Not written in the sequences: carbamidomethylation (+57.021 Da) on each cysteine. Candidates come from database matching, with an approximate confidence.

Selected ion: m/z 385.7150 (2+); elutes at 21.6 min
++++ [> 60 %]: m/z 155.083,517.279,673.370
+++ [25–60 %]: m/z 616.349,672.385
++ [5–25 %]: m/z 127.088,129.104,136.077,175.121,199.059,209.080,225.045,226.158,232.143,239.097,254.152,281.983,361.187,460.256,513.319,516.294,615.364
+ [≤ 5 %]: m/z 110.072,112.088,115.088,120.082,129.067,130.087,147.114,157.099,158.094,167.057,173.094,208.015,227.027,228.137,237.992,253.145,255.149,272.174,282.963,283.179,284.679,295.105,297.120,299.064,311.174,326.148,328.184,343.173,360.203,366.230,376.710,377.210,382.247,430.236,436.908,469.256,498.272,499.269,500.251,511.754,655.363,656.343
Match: PGVGVQ[Deamidated]GR
Probability correct: 99%
Chemical formula: C32H55N11O11
Monoisotopic mass: 769.4083 Da
Precursor mass error: +9.3 ppm
Matched intensity: 67%
Cleavages seen: 7 of 7
Taxon: Homo sapiens
Observed mass: 769.415 Da
Order not fixed by the main ion series: none
Fragment ions:
112.09 → immonium R-NH3
127.09 → a2
129.10 → GV-CO internal
155.08 → b2
157.10 → GV internal
158.09 → y1-NH3
175.12 → y1
226.16 → a3
232.14 → y2
254.15 → b3
283.18 → a4
311.17 → b4
361.19 → y3
376.71 → precursor-H2O^2+
460.26 → y4
500.25 → y5-NH3
517.28 → y5
616.35 → y6
656.34 → y7-NH3
673.37 → y7

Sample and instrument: Sample organism: Homo sapiens. Digested with trypsin. Fragmentation: HCD.